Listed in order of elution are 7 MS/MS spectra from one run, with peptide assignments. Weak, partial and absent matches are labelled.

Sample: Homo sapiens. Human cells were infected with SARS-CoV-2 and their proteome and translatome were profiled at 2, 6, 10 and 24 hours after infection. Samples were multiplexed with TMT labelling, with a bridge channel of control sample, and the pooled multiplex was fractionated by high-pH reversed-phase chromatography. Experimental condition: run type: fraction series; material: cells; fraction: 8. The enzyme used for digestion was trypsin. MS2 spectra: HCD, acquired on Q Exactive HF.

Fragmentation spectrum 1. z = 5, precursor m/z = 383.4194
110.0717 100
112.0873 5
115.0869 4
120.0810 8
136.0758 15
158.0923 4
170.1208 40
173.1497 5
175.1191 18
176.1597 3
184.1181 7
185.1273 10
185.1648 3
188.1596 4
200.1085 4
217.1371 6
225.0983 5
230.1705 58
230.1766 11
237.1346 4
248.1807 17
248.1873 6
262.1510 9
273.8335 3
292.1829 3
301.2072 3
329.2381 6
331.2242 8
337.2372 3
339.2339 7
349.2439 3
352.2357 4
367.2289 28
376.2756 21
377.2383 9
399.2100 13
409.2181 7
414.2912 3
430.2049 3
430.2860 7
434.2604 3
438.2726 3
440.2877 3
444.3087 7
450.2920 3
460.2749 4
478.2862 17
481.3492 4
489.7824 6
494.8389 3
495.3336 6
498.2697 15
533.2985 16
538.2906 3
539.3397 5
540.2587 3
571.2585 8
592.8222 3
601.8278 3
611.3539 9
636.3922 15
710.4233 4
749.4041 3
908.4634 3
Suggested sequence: (tmt)-HMLVHSGERPYK(tmt) picked at isotope +1
Estimated confidence: 99%
Modified residues: a TMT 6/10/11-plex tag on the N-terminus and a TMT 6/10/11-plex tag on K12
Peak labels: 110.07 (immonium H), 112.09 (immonium R-NH3), 136.08 (immonium Y), 184.12 (b1++), 225.10 (int HS), 230.17 (whole tag), 237.13 (int VH), 339.23 (a1), 367.23 (b1), 376.28 (y1), 430.20 (int SGER), 489.78 (y6++), 498.27 (b2), 533.30 (y7++), 539.34 (y2), 592.82 (y8-H2O++), 601.83 (y8++), 611.35 (b3), 636.39 (y3), 710.42 (b4)

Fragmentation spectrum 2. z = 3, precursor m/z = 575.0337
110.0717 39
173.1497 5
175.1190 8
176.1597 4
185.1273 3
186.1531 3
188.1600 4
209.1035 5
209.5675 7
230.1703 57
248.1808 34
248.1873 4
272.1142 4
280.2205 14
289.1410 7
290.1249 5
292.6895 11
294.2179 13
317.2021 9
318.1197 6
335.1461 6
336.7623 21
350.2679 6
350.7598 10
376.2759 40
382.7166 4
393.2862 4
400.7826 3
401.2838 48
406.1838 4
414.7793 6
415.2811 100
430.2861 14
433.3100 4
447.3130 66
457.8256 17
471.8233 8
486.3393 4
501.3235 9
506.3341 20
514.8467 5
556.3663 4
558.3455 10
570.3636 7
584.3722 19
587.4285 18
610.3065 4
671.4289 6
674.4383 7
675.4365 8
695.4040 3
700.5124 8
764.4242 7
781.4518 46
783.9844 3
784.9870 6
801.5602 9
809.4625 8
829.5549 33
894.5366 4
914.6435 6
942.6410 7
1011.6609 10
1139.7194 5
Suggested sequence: (tmt)-K(tmt)IEIS(-h2o)QHAK(tmt)
Estimated confidence: 90%
Modified residues: a TMT 6/10/11-plex tag on the N-terminus, a TMT 6/10/11-plex tag on K1, dehydration on S5 and a TMT 6/10/11-plex tag on K9
Peak labels: 110.07 (immonium H), 209.10 (int HA), 230.17 (whole tag), 292.69 (y3++), 294.22 (b1++), 335.15 (int S(-h2o)QH), 350.76 (b2++), 376.28 (y1), 382.72 (y5-NH3++), 406.18 (int S(-h2o)QHA), 415.28 (b3++), 430.29 (y2-NH3), 447.31 (y2), 471.82 (b4++), 506.33 (b5++), 570.36 (b6++), 584.37 (y3), 587.43 (b1), 695.40 (y4-NH3), 700.51 (b2), 764.42 (y5-NH3), 781.45 (y5), 801.56 (a3), 829.55 (b3), 894.54 (y6), 914.64 (a4), 942.64 (b4), 1011.66 (b5), 1139.72 (b6)

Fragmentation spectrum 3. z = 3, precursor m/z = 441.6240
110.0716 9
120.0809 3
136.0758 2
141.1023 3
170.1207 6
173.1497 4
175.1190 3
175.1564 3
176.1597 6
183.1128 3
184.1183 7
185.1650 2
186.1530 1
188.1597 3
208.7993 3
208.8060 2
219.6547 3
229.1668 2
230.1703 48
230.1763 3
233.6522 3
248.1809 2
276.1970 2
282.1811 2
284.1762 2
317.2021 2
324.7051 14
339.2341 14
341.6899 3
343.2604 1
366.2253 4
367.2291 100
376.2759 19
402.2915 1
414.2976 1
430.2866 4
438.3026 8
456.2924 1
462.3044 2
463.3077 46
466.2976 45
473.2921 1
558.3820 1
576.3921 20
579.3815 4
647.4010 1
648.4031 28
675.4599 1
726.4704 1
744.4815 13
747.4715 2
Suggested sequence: (tmt)-HVLS(-h2o)VLSK(tmt)
Estimated confidence: 90%
Modified residues: a TMT 6/10/11-plex tag on the N-terminus, dehydration on S4 and a TMT 6/10/11-plex tag on K8
Peak labels: 110.07 (immonium H), 183.11 (int LS(-h2o)), 184.12 (b1++), 230.17 (whole tag), 233.65 (b2++), 282.18 (int VLS(-h2o)), 324.71 (b4++), 339.23 (a1), 367.23 (b1), 376.28 (y1), 438.30 (a2), 463.31 (y2), 466.30 (b2), 558.38 (y3-H2O), 576.39 (y3), 579.38 (b3), 648.40 (b4), 675.46 (y4), 726.47 (y5-H2O), 744.48 (y5), 747.47 (b5)

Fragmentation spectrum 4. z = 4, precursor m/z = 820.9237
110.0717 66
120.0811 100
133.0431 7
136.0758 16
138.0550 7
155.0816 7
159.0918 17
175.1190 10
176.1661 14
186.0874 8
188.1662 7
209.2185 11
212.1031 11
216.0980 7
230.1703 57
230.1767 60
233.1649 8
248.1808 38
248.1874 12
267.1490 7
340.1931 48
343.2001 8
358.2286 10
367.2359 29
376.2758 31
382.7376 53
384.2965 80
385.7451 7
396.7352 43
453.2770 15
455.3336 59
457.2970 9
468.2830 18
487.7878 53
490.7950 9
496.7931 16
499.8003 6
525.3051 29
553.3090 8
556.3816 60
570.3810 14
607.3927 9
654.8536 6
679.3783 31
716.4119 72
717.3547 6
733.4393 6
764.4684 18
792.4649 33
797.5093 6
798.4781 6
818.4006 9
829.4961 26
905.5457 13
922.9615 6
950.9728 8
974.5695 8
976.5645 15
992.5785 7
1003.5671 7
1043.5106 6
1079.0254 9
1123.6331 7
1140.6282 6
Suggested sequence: (tmt)-IINNNYM(ox)DTDNLMFTDITILGMDK(tmt) picked at isotope +1
Estimated confidence: 25%
Other possibilities: (tmt)-IINNNYMDTDNLM(ox)FTDITILGMDK(tmt) picked at isotope +1 (prob. 15%)
Same sequence; the site is what is uncertain.
Peak labels (first sequence): 120.08 (immonium F), 136.08 (immonium Y), 340.19 (y4++), 376.28 (y1), 396.74 (y5++), 453.28 (y6++), 570.38 (b3), 679.38 (y4), 792.46 (y5), 798.48 (b5), 905.55 (y6)

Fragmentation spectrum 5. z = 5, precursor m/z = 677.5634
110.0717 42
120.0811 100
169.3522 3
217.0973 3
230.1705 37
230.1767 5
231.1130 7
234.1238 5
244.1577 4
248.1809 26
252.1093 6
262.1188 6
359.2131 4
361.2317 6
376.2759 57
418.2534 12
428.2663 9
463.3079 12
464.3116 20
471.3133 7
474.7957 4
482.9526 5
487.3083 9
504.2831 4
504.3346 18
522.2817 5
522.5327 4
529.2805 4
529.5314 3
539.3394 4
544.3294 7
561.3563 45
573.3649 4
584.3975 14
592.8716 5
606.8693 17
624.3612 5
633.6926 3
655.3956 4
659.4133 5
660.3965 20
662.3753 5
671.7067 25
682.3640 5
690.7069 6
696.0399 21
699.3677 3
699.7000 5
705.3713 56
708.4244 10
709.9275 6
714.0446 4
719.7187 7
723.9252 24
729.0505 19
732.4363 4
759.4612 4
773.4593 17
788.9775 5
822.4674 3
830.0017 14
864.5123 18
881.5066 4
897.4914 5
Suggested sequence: (tmt)-EVLAGRPLFPHVLCHNCAVEFNFGQK(tmt)
Estimated confidence: 99%
Modified residues: a TMT 6/10/11-plex tag on the N-terminus and a TMT 6/10/11-plex tag on K26
Peak labels: 110.07 (immonium H), 120.08 (immonium F), 230.17 (whole tag), 234.12 (int FN-CO), 244.16 (y2-NH3++), 252.11 (int HN), 262.12 (int FN), 359.21 (b1), 376.28 (y1), 428.27 (b6++), 482.95 (b11+++), 487.31 (y2-NH3), 504.33 (y2), 544.33 (y3-NH3), 561.36 (y3), 606.87 (b9++), 633.69 (b15+++), 655.40 (b10++), 671.71 (b16+++), 708.42 (y4), 723.93 (b11++), 773.46 (b12++), 822.47 (y5), 830.00 (b13++), 881.51 (b14++)

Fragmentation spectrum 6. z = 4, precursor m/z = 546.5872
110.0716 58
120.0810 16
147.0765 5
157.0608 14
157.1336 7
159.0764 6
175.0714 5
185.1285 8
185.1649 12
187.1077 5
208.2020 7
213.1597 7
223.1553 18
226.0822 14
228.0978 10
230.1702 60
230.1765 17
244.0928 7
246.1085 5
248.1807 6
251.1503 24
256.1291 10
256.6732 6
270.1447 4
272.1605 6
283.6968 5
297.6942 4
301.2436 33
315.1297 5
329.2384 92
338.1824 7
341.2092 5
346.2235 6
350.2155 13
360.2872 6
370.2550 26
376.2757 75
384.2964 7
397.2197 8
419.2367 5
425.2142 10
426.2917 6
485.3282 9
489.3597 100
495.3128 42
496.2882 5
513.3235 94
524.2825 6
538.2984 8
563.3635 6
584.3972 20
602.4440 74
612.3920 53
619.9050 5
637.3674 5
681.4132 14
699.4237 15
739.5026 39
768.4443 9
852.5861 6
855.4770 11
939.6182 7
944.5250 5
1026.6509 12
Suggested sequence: (tmt)-VPSVSSSALVSSLHLLK(tmt) picked at isotope +1
Estimated confidence: 99%
Modified residues: a TMT 6/10/11-plex tag on the N-terminus and a TMT 6/10/11-plex tag on K17
Peak labels: 110.07 (immonium H), 147.08 (int SS-CO), 157.06 (int SS-H2O), 157.13 (int AL-CO), 159.08 (int SA), 175.07 (int SS), 185.13 (int AL), 185.16 (int LV-CO), 187.11 (int SV), 213.16 (int LV), 223.16 (int LH-CO), 228.10 (int SSA-H2O), 230.17 (whole tag), 246.11 (int SSA), 251.15 (int LH), 272.16 (int SAL), 301.24 (a1), 329.24 (b1), 338.18 (int SLH), 370.26 (y4++), 376.28 (y1), 425.21 (int SSLH), 426.29 (b2), 485.33 (a3), 489.36 (y2), 513.32 (b3), 563.36 (y8++), 584.40 (a4), 602.44 (y3), 612.39 (b4), 619.91 (y9++), 681.41 (b5-H2O), 699.42 (b5), 739.50 (y4), 768.44 (b6-H2O), 852.59 (y5), 855.48 (b7-H2O), 939.62 (y6), 944.53 (b8), 1026.65 (y7)

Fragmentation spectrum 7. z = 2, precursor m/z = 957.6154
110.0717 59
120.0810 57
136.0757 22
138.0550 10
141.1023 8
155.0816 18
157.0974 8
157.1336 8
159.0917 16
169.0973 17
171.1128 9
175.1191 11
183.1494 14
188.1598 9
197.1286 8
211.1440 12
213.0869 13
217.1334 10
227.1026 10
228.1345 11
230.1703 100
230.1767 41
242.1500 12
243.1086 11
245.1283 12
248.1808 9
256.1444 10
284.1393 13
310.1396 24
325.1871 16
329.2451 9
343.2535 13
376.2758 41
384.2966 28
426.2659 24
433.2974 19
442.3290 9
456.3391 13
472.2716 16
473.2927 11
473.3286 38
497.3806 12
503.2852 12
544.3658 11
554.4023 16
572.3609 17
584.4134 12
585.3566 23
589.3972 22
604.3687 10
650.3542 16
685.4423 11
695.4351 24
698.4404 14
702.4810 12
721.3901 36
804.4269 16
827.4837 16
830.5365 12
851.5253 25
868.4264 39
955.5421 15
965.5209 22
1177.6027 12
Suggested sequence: (tmt)-VSGVILSVVGGLAVGK(tmt) picked at isotope +1
Estimated confidence: 70%
Peak labels: 230.17 (whole tag), 376.28 (y1), 433.30 (y2), 473.29 (b3), 544.37 (a4), 572.36 (b4), 685.44 (b5), 830.54 (y7)